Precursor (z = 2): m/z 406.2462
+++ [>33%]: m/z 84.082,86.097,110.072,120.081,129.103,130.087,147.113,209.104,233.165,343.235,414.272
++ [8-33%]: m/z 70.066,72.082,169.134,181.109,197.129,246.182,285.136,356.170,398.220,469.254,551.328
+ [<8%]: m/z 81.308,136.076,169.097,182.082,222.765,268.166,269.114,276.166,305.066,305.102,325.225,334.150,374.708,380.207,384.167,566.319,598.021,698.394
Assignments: 86.097 [immonium L/I] | 343.235 [y3] | 120.081 [immonium F] | 84.082 [immonium K-NH3] | 233.165 [a2] | 129.103 [y1-H2O] | 147.113 [y1] | 110.072 [immonium H] | 209.104 [int. HA] | 130.087 [y1-NH3] | 414.272 [y4] | 398.220 [b3] | 70.066 [immonium P] | 72.082 [immonium V] | 551.328 [y5] | 356.170 [int. FHA] | 285.136 [int. FH] | 469.254 [b4] | 181.109 [int. HA-CO] | 169.134 [int. PV-CO] | 197.129 [int. PV] | 246.182 [y2] | 169.097 [int. AP] | 380.207 [b3-H2O] | 325.225 [y3-H2O] | 268.166 [int. APV] | 566.319 [b5] | 698.394 [y6] | 276.166 [y5 2+]
Top candidate: LFHAPVK
ID confidence: very high
Modified residues: none
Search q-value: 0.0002
Organism: Sordaria macrospora
Neutral mass: 810.478 Da

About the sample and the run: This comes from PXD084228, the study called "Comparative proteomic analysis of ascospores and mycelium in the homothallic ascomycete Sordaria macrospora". The biological source of the sample is Sordaria macrospora. Mycelium (liquid SWG, 4 days) or ascospores (solid SWG, 9-12 days) ground in liquid nitrogen, lysed; 12% SDS-PAGE lanes cut into 6 slices, in-gel digestion, C18 STAGE tips; nanoLC C18 on Q Exactive HF, data-dependent top-10 HCD. enzyme=trypsin. Run on Q Exactive HF, fragmented with HCD.